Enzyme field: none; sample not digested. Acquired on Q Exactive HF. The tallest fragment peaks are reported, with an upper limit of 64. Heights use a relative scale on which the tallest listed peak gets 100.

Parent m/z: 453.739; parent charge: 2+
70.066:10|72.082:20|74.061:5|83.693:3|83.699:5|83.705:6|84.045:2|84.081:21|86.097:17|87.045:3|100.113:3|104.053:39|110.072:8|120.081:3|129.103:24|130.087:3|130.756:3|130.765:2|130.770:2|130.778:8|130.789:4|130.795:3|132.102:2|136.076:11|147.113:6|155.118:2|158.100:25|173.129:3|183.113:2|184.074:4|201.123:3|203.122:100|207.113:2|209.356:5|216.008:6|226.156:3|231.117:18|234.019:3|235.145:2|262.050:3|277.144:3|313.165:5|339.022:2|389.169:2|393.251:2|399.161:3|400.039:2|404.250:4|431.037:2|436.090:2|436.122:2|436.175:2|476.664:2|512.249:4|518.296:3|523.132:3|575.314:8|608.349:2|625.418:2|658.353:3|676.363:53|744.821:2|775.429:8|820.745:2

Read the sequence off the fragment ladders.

Given a precursor m/z of 453.739 and a charge of 2+, the neutral mass equals 905.463 Da.

Starting from water plus a proton (19.018), the y series reads from the C-terminus:
y1 147.113: +128.095 = K
y? 404.250: +257.137 = a gap that fits E + K, or R + T (order open)
y? 518.296: +114.046 = N
y? 575.314: +57.018 = G
y? 676.363: +101.049 = T
y? 775.429: +99.066 = V
What is left from the last y ion to MH+: 131.04 = M

The steps fix MVTGN[257.137 Da]K, where a mass stands for residues that they leave open.

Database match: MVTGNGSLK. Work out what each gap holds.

- GSL: calculated 257.138, observed 257.137
The whole peptide comes to 905.464 Da, against 905.463 measured.

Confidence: 99%
Fragment ions: 72.08 immonium V | 74.06 immonium T | 84.08 immonium K-NH3 | 86.10 immonium L/I | 104.05 immonium M | 129.10 y1-H2O | 130.09 y1-NH3 | 147.11 y1 | 173.13 internal VT-CO | 183.11 internal VT-H2O | 201.12 internal VT | 203.12 a2 | 231.12 b2 | 404.25 y4 | 518.30 y5 | 575.31 y6 | 658.35 y7-H2O | 676.36 y7 | 775.43 y8